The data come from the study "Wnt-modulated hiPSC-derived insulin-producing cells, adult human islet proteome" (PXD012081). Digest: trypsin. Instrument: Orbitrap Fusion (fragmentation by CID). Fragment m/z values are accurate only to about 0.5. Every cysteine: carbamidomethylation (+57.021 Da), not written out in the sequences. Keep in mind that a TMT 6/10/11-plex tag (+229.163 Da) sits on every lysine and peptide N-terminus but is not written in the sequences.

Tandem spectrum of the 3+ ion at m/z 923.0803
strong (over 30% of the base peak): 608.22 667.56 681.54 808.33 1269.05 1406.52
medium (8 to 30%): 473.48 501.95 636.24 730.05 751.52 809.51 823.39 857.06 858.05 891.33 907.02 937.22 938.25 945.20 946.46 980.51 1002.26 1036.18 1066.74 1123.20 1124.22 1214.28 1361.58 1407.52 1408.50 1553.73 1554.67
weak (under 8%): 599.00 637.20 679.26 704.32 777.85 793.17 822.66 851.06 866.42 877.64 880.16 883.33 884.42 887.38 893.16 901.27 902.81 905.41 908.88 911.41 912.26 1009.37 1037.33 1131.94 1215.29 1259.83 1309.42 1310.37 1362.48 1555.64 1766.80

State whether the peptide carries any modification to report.
No.

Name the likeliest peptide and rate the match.
SYQAEHGPDFPWSVGEDMSADGR, very high, 99%

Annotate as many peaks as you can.
636.24 y6; 880.16 y8; 937.22 y9; 1309.42 y12; 1406.52 y13; 1553.73 y14; 883.33 y16++; 980.51 y18++; 608.22 b3; 679.26 b4; 808.33 b5; 945.20 b6; 473.48 b6++; 1002.26 b7; 501.95 b7++; 1214.28 b9; 1361.58 b10; 681.54 b10++; 730.05 b11++; 822.66 b12++; 866.42 b13++; 1066.74 b17++; 1131.94 b18++; 1269.05 b21++; 902.81 y17-H2O++; 907.02 b14-H2O++; 1036.18 y10 or y19-H2O++; 1123.20 y11 or b18-H2O++; 637.20 y6 13C; 938.25 y9 13C; 1215.29 b9 13C; 1310.37 y12 13C; 1362.48 b10 13C; 1407.52 y13 13C; 1554.67 y14 13C

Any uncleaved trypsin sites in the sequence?
None.

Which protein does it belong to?
Phosphatidylserine lipase ABHD16A (ABHD16A, O95870), residues 502 to 524.